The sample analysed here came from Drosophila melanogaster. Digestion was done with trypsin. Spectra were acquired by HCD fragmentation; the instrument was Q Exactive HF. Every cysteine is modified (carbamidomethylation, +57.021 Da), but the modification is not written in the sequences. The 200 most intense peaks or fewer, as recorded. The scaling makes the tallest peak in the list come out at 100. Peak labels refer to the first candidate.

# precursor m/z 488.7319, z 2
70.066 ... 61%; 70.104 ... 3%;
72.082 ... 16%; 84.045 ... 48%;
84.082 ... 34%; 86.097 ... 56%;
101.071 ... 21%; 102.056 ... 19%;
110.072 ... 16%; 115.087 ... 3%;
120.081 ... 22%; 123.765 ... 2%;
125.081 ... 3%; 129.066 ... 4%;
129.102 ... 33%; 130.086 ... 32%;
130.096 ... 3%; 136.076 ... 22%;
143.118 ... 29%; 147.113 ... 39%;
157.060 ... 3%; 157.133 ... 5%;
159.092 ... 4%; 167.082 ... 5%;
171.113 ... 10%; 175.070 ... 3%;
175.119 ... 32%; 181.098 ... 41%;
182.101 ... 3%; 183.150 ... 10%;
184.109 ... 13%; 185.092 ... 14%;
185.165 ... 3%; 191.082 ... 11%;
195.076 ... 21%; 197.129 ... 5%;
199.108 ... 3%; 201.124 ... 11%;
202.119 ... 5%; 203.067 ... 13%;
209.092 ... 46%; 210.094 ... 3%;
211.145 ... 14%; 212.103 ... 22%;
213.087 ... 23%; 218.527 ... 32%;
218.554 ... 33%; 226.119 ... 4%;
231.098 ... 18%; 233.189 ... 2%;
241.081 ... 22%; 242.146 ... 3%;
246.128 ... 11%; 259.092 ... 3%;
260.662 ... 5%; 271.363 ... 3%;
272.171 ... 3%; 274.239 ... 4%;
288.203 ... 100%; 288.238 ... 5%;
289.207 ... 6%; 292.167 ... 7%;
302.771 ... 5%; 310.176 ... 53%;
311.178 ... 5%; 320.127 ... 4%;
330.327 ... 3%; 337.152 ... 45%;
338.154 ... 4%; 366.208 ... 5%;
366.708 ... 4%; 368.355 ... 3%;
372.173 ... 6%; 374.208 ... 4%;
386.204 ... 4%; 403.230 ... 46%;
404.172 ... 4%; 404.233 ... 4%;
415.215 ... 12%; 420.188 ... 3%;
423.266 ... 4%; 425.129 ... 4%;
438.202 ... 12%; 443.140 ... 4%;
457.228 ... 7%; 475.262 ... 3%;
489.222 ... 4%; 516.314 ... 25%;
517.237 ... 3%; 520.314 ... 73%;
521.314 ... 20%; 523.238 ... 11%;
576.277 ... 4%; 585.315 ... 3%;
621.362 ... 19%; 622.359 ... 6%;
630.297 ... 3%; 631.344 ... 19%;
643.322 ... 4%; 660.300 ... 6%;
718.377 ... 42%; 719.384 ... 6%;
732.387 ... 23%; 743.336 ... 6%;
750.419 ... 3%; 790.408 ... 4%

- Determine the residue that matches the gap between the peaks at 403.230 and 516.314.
  The match is leucine or isoleucine (L/I): gap 113.084, residue mass 113.084.

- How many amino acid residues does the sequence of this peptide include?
  Residue count: 8.

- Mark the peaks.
  175.12 = y1 +R | 288.20 = y2 +L | 403.23 = y3 +D | 516.31 = y4 +I | 631.34 = y5 +D | 718.38 = y6 +S | 259.09 = b2 +EE | 386.20 = y3-NH3 | 241.08 = b2-H2O | 443.14 = b4-H2O | 102.06 = a1 | 231.10 = a2 | 457.23 = internal DIDL | 84.05 = Imm-E-H2O | 86.10 = Imm-L/I | 289.21 = y2 isotope | 404.23 = y3 isotope | 719.38 = y6 isotope

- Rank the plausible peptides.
  EESDIDLR
Posterior probability: 99%
Next best: nothing close

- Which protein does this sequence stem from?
  RH67738p (CG30373, Q8IGB5), residues 117 to 124 (not unique: other genes encoding it, 1).